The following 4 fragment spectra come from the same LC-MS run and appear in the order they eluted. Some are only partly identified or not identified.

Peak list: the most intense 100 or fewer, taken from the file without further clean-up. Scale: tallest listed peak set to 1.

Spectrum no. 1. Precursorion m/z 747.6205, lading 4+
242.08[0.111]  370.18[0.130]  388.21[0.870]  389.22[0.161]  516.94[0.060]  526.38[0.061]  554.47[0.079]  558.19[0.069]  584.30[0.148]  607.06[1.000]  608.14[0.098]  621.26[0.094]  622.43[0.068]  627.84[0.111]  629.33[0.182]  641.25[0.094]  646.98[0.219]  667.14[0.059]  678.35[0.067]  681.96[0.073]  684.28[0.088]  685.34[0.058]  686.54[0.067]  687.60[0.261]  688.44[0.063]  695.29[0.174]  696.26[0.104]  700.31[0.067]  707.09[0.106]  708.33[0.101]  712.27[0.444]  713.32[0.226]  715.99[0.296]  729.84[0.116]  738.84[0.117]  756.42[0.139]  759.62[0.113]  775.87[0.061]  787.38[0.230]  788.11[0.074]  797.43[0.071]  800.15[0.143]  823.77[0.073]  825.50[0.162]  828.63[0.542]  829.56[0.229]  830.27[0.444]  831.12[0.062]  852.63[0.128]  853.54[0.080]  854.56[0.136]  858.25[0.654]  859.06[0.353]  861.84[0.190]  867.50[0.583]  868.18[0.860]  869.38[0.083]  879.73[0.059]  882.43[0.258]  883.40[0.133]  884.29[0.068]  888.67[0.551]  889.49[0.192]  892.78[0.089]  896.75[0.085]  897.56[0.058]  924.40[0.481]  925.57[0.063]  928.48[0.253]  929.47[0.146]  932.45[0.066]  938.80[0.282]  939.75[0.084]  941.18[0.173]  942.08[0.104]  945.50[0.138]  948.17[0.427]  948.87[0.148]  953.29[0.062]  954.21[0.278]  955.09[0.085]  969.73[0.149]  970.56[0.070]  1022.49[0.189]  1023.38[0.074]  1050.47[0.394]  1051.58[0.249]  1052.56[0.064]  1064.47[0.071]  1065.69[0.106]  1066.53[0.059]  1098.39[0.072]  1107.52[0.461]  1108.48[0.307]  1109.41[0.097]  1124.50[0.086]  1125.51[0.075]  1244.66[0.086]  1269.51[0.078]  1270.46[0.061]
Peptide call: GPSGERGAP[Oxidation]GPAGPKGSP[Oxidation]GEAGRP[Oxidation]GEAGLP[Oxidation]GAK
Conf.: 75%
Ions assigned: 607.06: y13^2, 388.21: y4, 867.50: b29^3, 888.67: b20^2, 828.63: y18^2, 924.40: b21^2 or b31^3, 1107.52: b13, 712.27: b8, 948.17: b32^3, 1050.47: b12, 1108.48: b13+i, 882.43: b10, 928.48: y10, 1051.58: b12+i, 713.32: b8+i, 646.98: y21^3, 629.33: y7, 695.29: b8-NH3 or b16^2, 941.18: y20^2, 825.50: b9, 389.22: y4+i, 969.73: y21^2, 584.30: b6, 929.47: y10+i, 800.15: y17^2, 756.42: y16^2, 883.40: b10+i, 370.18: y4-H2O, 738.84: b17^2, 729.84: b17-H2O^2, 242.08: b3, 641.25: b7, 892.78: y19^2, 554.47: b13^2, 558.19: y6

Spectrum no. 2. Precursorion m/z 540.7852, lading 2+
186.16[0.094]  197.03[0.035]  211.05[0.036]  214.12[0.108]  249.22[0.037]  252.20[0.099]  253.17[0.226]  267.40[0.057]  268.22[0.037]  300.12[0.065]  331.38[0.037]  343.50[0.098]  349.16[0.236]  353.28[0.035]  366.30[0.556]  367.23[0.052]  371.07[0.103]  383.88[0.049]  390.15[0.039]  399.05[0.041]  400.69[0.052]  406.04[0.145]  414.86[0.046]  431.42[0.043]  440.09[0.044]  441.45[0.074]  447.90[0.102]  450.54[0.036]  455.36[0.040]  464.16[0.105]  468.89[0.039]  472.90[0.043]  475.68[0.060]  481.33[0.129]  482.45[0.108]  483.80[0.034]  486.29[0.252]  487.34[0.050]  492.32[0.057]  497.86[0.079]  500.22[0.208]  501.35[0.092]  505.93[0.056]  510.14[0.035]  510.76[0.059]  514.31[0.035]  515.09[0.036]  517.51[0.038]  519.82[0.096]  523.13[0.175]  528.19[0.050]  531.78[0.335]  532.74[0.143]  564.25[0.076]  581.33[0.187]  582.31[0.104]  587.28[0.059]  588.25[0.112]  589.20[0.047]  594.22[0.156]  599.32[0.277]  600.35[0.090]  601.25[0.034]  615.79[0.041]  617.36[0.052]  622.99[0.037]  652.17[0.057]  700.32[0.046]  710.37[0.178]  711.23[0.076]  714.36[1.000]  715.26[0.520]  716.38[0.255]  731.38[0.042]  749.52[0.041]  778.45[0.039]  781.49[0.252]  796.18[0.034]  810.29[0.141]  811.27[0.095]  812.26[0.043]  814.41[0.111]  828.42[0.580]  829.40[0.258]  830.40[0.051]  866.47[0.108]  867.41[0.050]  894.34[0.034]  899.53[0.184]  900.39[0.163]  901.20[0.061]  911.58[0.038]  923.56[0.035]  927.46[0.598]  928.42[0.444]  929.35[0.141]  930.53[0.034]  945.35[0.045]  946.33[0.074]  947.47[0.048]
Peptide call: ADIAESQVNK[Label:13C(6)]
Conf.: 99%
Theoretical neutral mass: 1079.5554 Da
Precursor error: +0.4 ppm
Share of listed intensity explained: 22%
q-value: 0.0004
Ions assigned: 366.30: y3, 531.78: precursor-H2O^2, 781.49: y7, 349.16: y3-NH3, 500.22: b5, 581.33: y5, 710.37: y6, 814.41: b8, 371.07: b4, 447.90: y8^2, 501.35: b5+i, 711.23: y6+i, 300.12: b3, 587.28: b6, 367.23: y3+i

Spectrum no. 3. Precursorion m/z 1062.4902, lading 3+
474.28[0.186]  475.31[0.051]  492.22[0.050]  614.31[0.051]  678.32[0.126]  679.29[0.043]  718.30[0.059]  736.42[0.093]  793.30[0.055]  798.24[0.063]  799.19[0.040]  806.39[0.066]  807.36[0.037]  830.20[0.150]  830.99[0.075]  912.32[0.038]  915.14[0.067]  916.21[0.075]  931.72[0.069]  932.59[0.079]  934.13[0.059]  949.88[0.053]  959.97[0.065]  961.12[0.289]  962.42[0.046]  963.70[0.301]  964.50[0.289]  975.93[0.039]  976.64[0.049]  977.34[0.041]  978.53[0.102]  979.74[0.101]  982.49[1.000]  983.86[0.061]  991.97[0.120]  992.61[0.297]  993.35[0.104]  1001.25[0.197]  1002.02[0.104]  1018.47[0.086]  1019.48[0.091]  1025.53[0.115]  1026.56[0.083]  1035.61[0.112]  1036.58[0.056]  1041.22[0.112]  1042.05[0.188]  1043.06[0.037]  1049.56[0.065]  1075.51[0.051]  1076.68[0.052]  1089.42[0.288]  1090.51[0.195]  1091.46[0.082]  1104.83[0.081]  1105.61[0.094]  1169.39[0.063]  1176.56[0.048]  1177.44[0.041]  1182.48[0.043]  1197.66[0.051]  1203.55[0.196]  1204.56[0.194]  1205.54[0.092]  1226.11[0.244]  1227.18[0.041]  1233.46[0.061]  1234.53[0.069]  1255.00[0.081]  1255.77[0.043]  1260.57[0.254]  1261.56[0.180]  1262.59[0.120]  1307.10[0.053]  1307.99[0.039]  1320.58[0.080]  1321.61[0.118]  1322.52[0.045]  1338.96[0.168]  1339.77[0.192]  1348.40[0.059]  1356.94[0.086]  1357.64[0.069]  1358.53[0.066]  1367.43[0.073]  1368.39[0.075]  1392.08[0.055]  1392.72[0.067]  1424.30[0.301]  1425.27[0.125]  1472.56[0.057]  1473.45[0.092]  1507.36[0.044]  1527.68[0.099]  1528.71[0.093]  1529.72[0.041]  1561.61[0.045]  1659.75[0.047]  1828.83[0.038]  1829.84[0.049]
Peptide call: GGAGPP[Oxidation]GPEGGKGPAGPP[Oxidation]GPP[Oxidation]GASGSP[Oxidation]GLQGM[Oxidation]P[Oxidation]GER
Conf.: 70%
Ions assigned: 963.70: y20^2, 1089.42: y10, 1260.57: b16, 1203.55: b15, 1090.51: y10+i, 474.28: y4, 1261.56: b16+i, 1338.96: y29^2, 830.20: y17^2, 678.32: y6, 991.97: y21^2, 1035.61: b13, 978.53: b12, 1527.68: b19, 1105.61: b27^2, 1528.71: b19+i, 1356.94: b32^2, 1018.47: b13-NH3 or y22-H2O^2, 1255.00: b30^2, 1104.83: y24^2, 1320.58: y13, 1357.64: b17, 915.14: y19^2, 1358.53: b17+i, 806.39: y7, 1233.46: y12, 718.30: b9-H2O, 1036.58: b13+i, 793.30: b10, 475.31: y4+i, 492.22: b7-H2O, 1829.84: y19+i, 1176.56: y11, 1561.61: y16, 1177.44: y11+i, 1828.83: y19, 807.36: y7+i

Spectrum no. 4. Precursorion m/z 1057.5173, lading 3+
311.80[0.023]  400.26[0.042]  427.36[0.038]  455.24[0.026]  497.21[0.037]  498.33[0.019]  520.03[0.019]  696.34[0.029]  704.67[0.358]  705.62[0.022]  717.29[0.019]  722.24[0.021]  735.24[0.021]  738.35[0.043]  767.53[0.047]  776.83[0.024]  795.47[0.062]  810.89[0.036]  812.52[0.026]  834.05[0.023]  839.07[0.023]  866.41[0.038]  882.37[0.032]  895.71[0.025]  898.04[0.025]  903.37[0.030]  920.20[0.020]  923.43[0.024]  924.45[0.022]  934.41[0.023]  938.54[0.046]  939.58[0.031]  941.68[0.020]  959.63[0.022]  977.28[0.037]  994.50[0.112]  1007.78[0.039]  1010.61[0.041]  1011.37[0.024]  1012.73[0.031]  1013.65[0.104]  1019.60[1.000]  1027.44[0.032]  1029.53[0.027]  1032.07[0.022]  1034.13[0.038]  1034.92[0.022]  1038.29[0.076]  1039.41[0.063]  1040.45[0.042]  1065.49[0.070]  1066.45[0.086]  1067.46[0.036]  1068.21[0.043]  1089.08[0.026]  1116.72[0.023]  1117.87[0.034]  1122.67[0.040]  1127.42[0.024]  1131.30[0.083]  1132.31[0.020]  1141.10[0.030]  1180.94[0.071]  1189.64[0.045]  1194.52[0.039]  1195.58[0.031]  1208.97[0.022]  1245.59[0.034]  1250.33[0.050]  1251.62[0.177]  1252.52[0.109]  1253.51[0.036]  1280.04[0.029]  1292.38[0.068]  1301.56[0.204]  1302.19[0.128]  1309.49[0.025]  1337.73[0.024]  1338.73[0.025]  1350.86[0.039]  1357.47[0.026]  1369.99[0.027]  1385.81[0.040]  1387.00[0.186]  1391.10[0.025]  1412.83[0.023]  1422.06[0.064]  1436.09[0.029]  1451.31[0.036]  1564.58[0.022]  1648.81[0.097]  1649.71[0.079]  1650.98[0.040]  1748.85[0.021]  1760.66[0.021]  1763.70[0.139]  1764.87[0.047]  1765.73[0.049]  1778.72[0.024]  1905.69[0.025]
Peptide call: DGARGIP[Oxidation]GAVGAP[Oxidation]GPAGASGDRGEAGAAGPSGPAGPR
Conf.: 60%
Ions assigned: 1019.60: y36^3, 704.67: y16^2, 1301.56: y31^2, 1251.62: y15, 1763.70: b21, 994.50: y12, 1252.52: y15+i, 1013.65: y36-NH3^3 or y36-H2O^3, 1648.81: b20, 1131.30: y27^2, 1065.49: y13, 795.47: y9, 1764.87: b21+i, 738.35: y8, 1194.52: y14, 866.41: y10, 497.21: y5, 882.37: b21^2, 1195.58: y14+i, 1089.08: b25^2, 898.04: y21^2, 1337.73: b32^2, 834.05: y19^2

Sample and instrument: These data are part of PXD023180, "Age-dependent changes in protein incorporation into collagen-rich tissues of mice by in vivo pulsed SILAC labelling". The sample material stems from Mus musculus. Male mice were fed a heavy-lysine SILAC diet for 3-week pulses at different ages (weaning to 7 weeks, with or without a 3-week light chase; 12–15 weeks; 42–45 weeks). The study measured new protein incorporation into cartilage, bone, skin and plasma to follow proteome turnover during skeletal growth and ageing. Recorded for this sample: treatment: pulsed SILAC heavy lysine diet. Enzyme used for proteolysis: trypsin. Method used for fragmentation: CID. Low-resolution MS/MS; allow 0.5 m/z on fragment masses.